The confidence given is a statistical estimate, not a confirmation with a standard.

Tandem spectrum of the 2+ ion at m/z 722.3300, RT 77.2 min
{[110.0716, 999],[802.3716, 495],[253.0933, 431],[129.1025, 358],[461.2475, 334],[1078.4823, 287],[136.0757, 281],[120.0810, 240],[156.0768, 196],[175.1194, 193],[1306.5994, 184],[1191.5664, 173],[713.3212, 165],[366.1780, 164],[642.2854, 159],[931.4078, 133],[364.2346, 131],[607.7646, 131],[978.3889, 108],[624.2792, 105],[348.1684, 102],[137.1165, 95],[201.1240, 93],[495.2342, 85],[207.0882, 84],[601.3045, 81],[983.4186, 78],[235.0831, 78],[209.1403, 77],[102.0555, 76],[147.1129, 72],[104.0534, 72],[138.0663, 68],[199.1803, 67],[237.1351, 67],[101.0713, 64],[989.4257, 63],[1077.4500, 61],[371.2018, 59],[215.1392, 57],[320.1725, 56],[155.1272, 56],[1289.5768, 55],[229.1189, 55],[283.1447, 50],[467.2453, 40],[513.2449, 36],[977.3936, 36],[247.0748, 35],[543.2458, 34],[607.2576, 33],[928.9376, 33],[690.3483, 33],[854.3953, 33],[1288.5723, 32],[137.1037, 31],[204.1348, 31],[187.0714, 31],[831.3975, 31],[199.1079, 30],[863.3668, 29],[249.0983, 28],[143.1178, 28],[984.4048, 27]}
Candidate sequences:
#1 HN(deam)LFEPEDTGQR (99%)
Calculated mass: 1442.6426 Da
Bond coverage: 7 of 11
Fragment annotation:
y1	175.1194
y4	461.2475
y7	802.3716
y8	931.4078
y9	1078.4823
y10	1191.5664
y11	1306.5994
b2	253.0933
b3	366.1780
b4	513.2449
b5	642.2854
b8	983.4186
y11-H2O	1288.5723
y11-NH3	1289.5768
b2-H2O	235.0831
b3-H2O	348.1684
b4-H2O	495.2342
b5-H2O	624.2792
prec-H2O++	713.3212
int. N(deam)L-CO	201.1240
int. N(deam)L	229.1189
immonium Q	101.0713
immonium E	102.0555
immonium H	110.0716
immonium F	120.0810

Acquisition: Derived from Homo sapiens. Sample details: material: prostate tissue, formalin-fixed paraffin-embedded; method: Super-SILAC spike-in standard, SAX fractionation, Q Exactive; extract: whole cell protein extract, FASP digest. For digestion, trypsin was used. These are HCD spectra.